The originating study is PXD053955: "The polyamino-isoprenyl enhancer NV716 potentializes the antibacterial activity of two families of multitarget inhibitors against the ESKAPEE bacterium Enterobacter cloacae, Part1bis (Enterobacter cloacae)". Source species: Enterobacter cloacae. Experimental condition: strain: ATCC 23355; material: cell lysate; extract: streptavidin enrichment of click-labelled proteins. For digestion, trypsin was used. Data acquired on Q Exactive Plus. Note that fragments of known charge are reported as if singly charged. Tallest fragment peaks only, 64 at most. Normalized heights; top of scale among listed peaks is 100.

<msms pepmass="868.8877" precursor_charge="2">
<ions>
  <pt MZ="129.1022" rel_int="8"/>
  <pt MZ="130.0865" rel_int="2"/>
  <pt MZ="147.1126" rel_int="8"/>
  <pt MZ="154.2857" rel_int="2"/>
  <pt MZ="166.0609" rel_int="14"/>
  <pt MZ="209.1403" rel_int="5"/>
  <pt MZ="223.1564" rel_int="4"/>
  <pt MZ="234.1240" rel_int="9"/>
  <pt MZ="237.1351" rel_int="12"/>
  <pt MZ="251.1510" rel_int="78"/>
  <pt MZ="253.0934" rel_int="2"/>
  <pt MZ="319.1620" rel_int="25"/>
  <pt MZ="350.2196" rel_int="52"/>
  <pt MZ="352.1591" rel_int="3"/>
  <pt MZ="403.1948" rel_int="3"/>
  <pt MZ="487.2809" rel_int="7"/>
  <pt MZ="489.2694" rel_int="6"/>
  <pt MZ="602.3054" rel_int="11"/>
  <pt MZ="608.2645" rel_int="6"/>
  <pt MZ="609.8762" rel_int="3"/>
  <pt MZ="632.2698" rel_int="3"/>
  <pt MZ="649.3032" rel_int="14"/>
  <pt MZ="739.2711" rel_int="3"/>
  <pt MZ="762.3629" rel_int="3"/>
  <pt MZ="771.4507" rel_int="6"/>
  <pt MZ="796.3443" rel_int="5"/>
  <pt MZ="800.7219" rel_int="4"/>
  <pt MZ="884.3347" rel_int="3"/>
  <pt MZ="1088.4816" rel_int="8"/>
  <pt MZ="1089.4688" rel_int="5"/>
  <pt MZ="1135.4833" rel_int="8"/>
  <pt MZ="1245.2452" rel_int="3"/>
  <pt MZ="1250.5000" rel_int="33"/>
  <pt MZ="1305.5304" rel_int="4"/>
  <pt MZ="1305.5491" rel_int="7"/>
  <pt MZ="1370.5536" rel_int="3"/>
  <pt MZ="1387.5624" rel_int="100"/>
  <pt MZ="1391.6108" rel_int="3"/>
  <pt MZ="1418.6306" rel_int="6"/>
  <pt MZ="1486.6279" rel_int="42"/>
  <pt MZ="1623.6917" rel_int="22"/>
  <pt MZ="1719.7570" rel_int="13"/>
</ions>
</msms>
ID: LHVHDENNEC[Carbamidomethyl]GIGDK
Confidence in the match: very strong, 99%
Precursor error: +1.4 ppm | Intensity explained: 83% | Precursor neutral mass: 1735.761 Da | Residues the ladder does not order: E6-E9, G13-D14
Fragment assignments:
- y12, 1387.5624
- b2, 251.1510
- b3, 350.2196
- y13, 1486.6279
- y11, 1250.5000
- y3, 319.1620
- y14, 1623.6917
- y6, 649.3032
- HV internal, 237.1351
- b5, 602.3054
- y10, 1135.4833
- y1, 147.1126
- y1-H2O, 129.1022
- b9, 1088.4816
- b4, 487.2809
- y5, 489.2694
- b12, 1418.6306
- HV-CO internal, 209.1403
- a2, 223.1564
- b11, 1305.5304
- y6-NH3, 632.2698
- HD internal, 253.0934
- y1-NH3, 130.0865